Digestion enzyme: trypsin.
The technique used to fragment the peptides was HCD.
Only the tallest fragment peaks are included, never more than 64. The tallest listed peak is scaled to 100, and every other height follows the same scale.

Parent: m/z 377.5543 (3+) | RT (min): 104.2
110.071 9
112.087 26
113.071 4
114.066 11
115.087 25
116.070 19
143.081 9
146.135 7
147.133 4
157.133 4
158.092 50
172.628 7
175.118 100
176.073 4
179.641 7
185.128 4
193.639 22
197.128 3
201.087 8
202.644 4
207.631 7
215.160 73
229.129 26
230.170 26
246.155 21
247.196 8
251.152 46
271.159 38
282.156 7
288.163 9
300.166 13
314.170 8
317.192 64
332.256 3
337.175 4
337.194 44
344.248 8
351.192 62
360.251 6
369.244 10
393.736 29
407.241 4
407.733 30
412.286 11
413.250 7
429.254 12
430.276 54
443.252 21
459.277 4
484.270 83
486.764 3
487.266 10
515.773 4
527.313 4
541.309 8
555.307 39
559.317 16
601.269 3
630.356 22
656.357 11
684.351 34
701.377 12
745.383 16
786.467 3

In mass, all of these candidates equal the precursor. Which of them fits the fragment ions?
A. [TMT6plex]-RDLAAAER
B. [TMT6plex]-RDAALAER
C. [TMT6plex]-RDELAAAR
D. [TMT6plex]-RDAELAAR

D, namely [TMT6plex]-RDAELAAR.

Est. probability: 99%
Assignments: {"y1": 175.118, "y2": 246.155, "y3": 317.192, "y4": 430.276, "y5": 559.317, "y6": 630.356, "y7": 745.383, "b1^2+": 193.639, "b2^2+": 251.152, "b4": 701.377, "b4^2+": 351.192, "b5^2+": 407.733, "b6^2+": 443.252, "y1-17": 158.092, "y2-17": 229.129, "y3-17": 300.166, "y4-17": 413.250, "y5-18": 541.309, "y5-18^2+": 271.159, "b2-17": 484.270, "b3-17": 555.307, "b4-17": 684.351, "int. AA-28": 115.087, "int. AA": 143.081, "int. LA-28": 157.133, "int. LA": 185.128, "int. AE": 201.087, "int. AEL": 314.170, "imm. R-17": 112.087, "whole tag": 230.170}